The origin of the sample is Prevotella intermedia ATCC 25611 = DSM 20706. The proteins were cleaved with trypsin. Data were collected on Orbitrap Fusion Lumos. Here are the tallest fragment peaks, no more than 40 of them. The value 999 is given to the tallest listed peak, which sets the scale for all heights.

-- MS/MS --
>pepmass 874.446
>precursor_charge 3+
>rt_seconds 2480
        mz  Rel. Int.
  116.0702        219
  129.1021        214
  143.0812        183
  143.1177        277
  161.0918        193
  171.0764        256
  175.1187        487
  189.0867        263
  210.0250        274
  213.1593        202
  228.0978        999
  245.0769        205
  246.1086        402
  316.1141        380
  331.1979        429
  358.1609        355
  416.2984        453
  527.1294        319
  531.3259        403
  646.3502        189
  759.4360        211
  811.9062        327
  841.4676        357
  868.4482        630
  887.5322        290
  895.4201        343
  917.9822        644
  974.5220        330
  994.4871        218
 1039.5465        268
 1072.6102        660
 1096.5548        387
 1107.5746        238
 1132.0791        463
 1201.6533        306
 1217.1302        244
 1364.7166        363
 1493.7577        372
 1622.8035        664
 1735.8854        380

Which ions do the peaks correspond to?
175.12 y1
416.30 y3
531.33 y4
646.35 y5
759.44 y6
887.53 y7
1072.61 y9
1201.65 y10
1364.72 y11
1493.76 y12
1622.80 y13
811.91 y13 2+
1735.89 y14
868.45 y14 2+
917.98 y15 2+
974.52 y16 2+
1096.55 y18 2+
1132.08 y19 2+
1217.13 y21 2+
189.09 b2
246.11 b3
171.08 b2-H2O
228.10 b3-H2O
161.09 a2
213.16 int IV
245.08 int DE
316.11 int ADE
358.16 int DEI

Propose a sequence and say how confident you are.
STGLADEIVIEEYEGQKIDDIKR, probability 99%